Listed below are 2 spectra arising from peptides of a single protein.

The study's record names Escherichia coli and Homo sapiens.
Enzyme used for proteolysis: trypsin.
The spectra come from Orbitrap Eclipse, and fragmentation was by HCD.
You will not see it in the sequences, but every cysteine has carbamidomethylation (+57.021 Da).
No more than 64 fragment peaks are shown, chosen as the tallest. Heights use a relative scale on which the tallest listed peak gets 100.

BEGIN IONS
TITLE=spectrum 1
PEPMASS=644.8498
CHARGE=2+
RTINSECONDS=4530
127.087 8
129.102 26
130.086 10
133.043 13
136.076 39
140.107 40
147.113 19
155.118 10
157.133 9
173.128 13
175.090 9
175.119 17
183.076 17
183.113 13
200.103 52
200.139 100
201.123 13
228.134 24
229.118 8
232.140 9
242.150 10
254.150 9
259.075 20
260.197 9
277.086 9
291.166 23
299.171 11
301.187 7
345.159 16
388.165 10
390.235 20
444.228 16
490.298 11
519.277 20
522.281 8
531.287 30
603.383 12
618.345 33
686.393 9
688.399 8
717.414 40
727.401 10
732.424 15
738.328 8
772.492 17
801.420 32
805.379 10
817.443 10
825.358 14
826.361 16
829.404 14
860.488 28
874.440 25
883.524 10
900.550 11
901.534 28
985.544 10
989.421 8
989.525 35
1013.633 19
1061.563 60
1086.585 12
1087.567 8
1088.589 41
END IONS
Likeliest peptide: NICK[+56.0262]VVEVGSK (0.90)
Ions assigned: 147.113 (y(1)) | 291.166 (y(3)) | 390.235 (y(4)) | 519.277 (y(5)) | 618.345 (y(6)) | 717.414 (y(7)) | 901.534 (y(8)) | 1061.563 (y(9)) | 531.287 (y(9)++) | 228.134 (b(2)) | 388.165 (b(3)) | 129.102 (y(1)-H2O) | 130.086 (y(1)-NH3) | 883.524 (y(8)-H2O) | 522.281 (y(9)-H2O++) | 200.139 (a(2)) | 444.228 (internal-CK[+56.0262]V) | 133.043 (imm(C(cam)))

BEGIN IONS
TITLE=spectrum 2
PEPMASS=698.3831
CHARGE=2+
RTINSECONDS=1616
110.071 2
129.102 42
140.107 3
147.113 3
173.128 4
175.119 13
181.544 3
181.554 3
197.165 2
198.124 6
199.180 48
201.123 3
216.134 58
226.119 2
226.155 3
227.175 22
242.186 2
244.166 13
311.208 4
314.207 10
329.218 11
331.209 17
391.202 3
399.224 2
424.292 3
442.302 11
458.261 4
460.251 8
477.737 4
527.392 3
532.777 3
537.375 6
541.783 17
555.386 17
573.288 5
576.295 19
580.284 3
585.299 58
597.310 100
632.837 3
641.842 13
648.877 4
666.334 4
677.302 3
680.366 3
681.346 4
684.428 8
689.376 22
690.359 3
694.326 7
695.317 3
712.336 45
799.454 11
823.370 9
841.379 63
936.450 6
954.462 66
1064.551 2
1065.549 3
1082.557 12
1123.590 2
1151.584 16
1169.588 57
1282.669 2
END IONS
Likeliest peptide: IISKIEN[+0.9840]HEGVR (0.99)
Ions assigned: 175.119 (y(1)) | 331.209 (y(3)) | 460.251 (y(4)) | 597.310 (y(5)) | 712.336 (y(6)) | 841.379 (y(7)) | 954.462 (y(8)) | 477.737 (y(8)++) | 1082.557 (y(9)) | 541.783 (y(9)++) | 1169.588 (y(10)) | 585.299 (y(10)++) | 1282.669 (y(11)) | 641.842 (y(11)++) | 227.175 (b(2)) | 314.207 (b(3)) | 442.302 (b(4)) | 555.386 (b(5)) | 684.428 (b(6)) | 799.454 (b(7)) | 1065.549 (b(9)) | 580.284 (y(5)-NH3) | 694.326 (y(6)-H2O) | 695.317 (y(6)-NH3) | 823.370 (y(7)-H2O) | 936.450 (y(8)-H2O) | 1064.551 (y(9)-H2O) | 532.777 (y(9)-H2O++) | 1151.584 (y(10)-H2O) | 576.295 (y(10)-H2O++) | 632.837 (y(11)-H2O++) | 424.292 (b(4)-H2O) | 537.375 (b(5)-H2O) | 199.180 (a(2)) | 527.392 (a(5)) | 689.376 (p-H2O++) | 173.128 (internal-IS-CO) | 198.124 (internal-SK-H2O) | 201.123 (internal-IS) | 216.134 (internal-SK) | 242.186 (internal-KI) | 311.208 (internal-ISK-H2O) | 329.218 (internal-ISK) | 458.261 (internal-SKIE) | 110.071 (imm(H))

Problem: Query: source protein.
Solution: Pyruvate kinase PKM (PKM, P14618, Homo sapiens).

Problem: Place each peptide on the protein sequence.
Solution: NICKVVEVGSK (163-173), IISKIENHEGVR (267-278).

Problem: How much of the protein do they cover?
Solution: 23 of 531 residues, which is 4%.